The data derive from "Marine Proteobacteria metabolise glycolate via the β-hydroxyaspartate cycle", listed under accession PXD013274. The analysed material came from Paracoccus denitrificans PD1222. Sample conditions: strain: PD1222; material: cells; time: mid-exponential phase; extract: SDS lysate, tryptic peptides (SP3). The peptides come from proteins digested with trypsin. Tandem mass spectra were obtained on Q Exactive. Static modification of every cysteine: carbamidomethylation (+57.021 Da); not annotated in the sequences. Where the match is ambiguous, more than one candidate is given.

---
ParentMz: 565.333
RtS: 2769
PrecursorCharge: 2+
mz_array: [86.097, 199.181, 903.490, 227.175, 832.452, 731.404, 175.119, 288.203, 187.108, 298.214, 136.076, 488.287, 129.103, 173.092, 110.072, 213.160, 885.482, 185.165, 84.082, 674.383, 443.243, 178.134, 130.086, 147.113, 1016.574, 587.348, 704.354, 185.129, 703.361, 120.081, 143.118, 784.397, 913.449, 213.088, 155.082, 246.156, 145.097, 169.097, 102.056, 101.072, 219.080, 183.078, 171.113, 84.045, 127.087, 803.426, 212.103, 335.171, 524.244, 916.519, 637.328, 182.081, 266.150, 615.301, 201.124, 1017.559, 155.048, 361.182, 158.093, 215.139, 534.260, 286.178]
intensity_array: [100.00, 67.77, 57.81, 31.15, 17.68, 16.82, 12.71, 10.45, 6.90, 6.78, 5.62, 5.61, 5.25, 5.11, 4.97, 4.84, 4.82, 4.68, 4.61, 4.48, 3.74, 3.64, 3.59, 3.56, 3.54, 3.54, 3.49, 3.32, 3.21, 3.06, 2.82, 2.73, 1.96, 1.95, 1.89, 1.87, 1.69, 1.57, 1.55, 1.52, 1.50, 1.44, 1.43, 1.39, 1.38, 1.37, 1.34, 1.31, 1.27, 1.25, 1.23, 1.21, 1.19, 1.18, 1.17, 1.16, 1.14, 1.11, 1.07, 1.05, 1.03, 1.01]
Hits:
1. IIATGSVAEIR, very high
Modified residues: none; Formula: C49H88N14O16; Protein's organism: Paracoccus denitrificans; Residues the ladder does not order: A8-E9
Assigned peaks: [(175.119, "y1"), (288.203, "y2"), (488.287, "y4"), (587.348, "y5"), (674.383, "y6"), (731.404, "y7"), (832.452, "y8"), (903.490, "y9"), (1016.574, "y10"), (227.175, "b2"), (298.214, "b3"), (158.093, "y1-NH3"), (885.482, "y9-H2O"), (443.243, "y9-H2O²⁺"), (199.181, "a2"), (143.118, "int. VA-CO"), (145.097, "int. AT-CO"), (155.082, "int. AT-H2O"), (169.097, "int. SV-H2O"), (171.113, "int. VA"), (173.092, "int. AT"), (185.129, "int. IA"), (187.108, "int. SV"), (286.178, "int. IAT"), (84.045, "imm(E-H2O)"), (86.097, "imm(L/I)"), (102.056, "imm(E)")]